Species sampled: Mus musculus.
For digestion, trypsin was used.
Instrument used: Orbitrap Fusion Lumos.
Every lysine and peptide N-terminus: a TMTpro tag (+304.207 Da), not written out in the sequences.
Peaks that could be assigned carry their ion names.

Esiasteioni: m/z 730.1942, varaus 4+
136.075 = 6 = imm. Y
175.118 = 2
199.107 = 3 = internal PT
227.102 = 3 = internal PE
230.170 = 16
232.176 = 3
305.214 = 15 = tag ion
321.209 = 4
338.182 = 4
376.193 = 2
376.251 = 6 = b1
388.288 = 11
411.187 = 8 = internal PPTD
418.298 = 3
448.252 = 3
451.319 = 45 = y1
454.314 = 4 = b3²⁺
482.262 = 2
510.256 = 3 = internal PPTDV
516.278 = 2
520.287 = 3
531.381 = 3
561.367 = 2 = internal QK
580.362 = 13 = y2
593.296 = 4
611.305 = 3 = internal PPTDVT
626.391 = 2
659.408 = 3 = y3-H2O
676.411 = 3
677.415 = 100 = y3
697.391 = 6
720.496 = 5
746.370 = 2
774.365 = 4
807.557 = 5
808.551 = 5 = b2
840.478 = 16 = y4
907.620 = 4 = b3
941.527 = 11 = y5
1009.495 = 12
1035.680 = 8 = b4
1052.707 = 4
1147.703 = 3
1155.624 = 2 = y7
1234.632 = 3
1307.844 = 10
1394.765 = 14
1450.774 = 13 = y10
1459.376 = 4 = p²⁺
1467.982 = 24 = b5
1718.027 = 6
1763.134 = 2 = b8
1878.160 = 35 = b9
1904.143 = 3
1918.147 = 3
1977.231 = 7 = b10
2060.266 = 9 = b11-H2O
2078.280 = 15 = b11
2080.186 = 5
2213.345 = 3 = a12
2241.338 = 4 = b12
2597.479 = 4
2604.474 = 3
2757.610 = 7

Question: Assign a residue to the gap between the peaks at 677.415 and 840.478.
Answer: The gap is 163.063, which matches tyrosine (Y), residue mass 163.063.

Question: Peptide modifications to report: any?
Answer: Negative.

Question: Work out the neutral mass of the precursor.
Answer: It comes to 2916.748 Da, via (m/z − 1.00728) × 4.

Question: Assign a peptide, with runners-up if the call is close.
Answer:
* AKVQKPPTDVTYPEK [0.99]

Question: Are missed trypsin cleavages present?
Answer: No cut occurred after K2, so the count is 1.

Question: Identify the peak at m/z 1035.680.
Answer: For m/z 1035.680, the assignment is b4: the first 4 residues (AKVQ), charge 1+.